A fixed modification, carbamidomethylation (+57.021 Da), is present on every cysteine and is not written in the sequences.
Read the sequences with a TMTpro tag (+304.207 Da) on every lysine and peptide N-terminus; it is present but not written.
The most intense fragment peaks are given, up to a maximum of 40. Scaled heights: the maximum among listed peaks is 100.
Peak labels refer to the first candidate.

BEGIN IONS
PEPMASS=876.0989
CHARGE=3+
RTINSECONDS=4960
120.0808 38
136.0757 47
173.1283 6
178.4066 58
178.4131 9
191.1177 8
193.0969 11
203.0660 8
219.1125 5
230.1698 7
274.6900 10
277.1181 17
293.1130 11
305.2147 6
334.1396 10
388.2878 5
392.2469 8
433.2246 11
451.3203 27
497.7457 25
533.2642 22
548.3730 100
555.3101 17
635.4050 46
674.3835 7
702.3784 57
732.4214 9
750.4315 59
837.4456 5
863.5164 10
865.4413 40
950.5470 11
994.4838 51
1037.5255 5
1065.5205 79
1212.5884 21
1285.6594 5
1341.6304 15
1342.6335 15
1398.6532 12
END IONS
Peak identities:
ion	m/z
immonium F	120.0808
immonium Y	136.0757
int(AF-CO)	191.1177
int(DS)	203.0660
int(AF)	219.1125
y2^2	274.6900
int(FE)	277.1181
int(YE)	293.1130
cleaved tag	305.2147
int(FEG)	334.1396
b1	392.2469
y1	451.3203
y2	548.3730
b2	555.3101
y3	635.4050
a3	674.3835
b3	702.3784
y4-H2O	732.4214
y4	750.4315
a4	837.4456
y5	863.5164
b4	865.4413
y6	950.5470
b5	994.4838
a6	1037.5255
b6	1065.5205
b7	1212.5884
y9	1285.6594
b8	1341.6304
b8 iso1	1342.6335
b9	1398.6532
Best hit: SYFYEAFEGYDSIDSPK
Match probability: 0.99
Other contenders: none
PTMs: only the fixed ones; Monoisotopic mass: 2625.2772 Da; Backbone bonds with an ion: 15 of 16; Species: Homo sapiens; Neutral mass: 2625.275 Da; Termini: one end was not made by the enzyme; Order not shown by the fragments: Y10-D11

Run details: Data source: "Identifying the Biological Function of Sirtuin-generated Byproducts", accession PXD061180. Sample origin: Homo sapiens. Recorded for this sample: strain: HCT116; material: cell lysate; extract: soluble fraction after 48-58 °C heat gradient; multiplexed treatments: water control, O-acetyl-ADP-ribose, ADP-ribose, nicotinamide, NAD, AMP (1 mM each). The protease used was trypsin. Fragmentation was carried out by HCD, with Orbitrap Fusion Lumos as the instrument.